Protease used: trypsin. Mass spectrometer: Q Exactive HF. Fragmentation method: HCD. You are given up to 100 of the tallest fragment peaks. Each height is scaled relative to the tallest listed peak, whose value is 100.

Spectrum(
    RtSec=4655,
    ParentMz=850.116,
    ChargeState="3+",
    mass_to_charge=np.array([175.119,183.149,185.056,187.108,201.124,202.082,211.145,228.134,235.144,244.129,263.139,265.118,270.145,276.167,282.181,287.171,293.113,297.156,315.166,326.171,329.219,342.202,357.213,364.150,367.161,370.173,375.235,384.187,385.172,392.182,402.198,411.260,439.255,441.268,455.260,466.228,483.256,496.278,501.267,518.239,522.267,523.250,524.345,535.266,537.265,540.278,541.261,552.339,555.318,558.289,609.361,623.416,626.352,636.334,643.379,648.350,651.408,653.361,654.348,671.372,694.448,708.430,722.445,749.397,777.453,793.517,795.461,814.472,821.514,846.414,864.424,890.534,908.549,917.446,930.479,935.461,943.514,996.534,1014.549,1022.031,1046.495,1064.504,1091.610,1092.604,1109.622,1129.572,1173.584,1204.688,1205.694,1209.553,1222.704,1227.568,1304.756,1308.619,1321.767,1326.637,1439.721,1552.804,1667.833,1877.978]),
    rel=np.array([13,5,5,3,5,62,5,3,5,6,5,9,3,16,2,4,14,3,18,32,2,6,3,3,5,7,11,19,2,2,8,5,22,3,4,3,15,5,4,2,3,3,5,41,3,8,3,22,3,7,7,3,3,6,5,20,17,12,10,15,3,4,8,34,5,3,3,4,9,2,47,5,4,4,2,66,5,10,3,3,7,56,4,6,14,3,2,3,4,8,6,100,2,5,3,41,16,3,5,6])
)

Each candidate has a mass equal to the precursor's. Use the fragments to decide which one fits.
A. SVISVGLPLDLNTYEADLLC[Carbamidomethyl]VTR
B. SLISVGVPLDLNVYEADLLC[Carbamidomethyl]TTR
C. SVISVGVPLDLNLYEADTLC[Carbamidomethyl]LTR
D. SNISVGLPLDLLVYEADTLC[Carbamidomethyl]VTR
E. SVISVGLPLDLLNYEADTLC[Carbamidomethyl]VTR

The answer is D. The matched b and y ions number 6 for A, 3 for B, 3 for C, 25 for D and 12 for E.

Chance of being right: 0.99
Explained peaks: 175.119 y1, 183.149 internal LP-CO, 185.056 b2-NH3, 187.108 internal SV, 201.124 internal IS, 202.082 b2, 211.145 internal LP, 228.134 internal NI, 235.144 internal VY-CO, 244.129 internal SVG, 263.139 internal VY, 265.118 internal YE-CO, 276.167 y2, 287.171 a3, 293.113 internal YE, 297.156 b3-H2O, 315.166 b3, 326.171 internal PLD, 342.202 internal LDL, 357.213 internal ISVG, 364.150 internal YEA, 375.235 y3, 384.187 b4-H2O, 385.172 b4-NH3, 392.182 internal VYE, 402.198 b4, 439.255 internal LPLD, 441.268 internal DLLV, 483.256 b5-H2O, 501.267 b5, 518.239 y4-NH3, 535.266 y4, 540.278 b6-H2O, 541.261 b6-NH3, 552.339 internal PLDLL, 558.289 b6, 643.379 a7, 648.350 y5, 651.408 internal PLDLLV, 653.361 b7-H2O, 654.348 b7-NH3, 671.372 b7, 749.397 y6, 846.414 y7-H2O, 864.424 y7, 917.446 y8-H2O, 930.479 y16-H2O++, 935.461 y8, 996.534 b10, 1046.495 y9-H2O, 1064.504 y9, 1091.610 b11-H2O, 1109.622 b11, 1204.688 b12-H2O, 1205.694 b12-H2O 13C, 1209.553 y10-H2O, 1222.704 b12, 1227.568 y10, 1304.756 b13-NH3, 1308.619 y11-H2O, 1321.767 b13, 1326.637 y11, 1439.721 y12, 1552.804 y13, 1667.833 y14, 1877.978 y16